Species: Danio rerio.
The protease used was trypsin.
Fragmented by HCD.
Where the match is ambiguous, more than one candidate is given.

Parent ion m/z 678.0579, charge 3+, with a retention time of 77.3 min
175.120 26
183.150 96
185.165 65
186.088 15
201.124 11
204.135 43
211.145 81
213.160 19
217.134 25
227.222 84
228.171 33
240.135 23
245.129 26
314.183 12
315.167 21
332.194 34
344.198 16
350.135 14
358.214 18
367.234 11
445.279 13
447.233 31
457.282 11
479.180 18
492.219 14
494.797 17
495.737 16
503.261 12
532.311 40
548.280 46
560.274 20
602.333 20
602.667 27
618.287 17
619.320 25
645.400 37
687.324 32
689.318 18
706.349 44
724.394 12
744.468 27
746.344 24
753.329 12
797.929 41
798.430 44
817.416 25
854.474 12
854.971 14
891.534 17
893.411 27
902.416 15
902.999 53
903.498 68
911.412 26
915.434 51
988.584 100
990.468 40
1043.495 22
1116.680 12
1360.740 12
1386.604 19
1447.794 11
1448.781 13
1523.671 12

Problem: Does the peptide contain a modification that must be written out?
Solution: Negative.

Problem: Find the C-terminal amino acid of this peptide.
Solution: Lysine [K].

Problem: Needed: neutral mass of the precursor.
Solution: Mass (neutral) 2031.152 Da, computed as (m/z − 1.00728) × 3.

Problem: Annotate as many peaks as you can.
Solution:
204.135	y2
332.194	y3
445.279	y4
532.311	y5
645.400	y6
744.468	y7
891.534	y8
988.584	y9
494.797	y9++
1116.680	y10
1360.740	y12
1447.794	y13
724.394	y13++
797.929	y14++
854.474	y15++
902.999	y16++
602.333	y16+++
228.171	b2
314.183	y3-H2O
315.167	y3-NH3
211.145	b2-NH3
344.198	PFV internal
350.135	FSD internal
358.214	PLF internal
457.282	PFVL internal
479.180	FSDE internal
560.274	PLFSD internal
689.318	PLFSDE internal
602.667	y16+++ iso1
798.430	y14++ iso1
854.971	y15++ iso1
903.498	y16++ iso1

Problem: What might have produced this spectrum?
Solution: VKPLFSDEKPFVLSIQGK [0.99]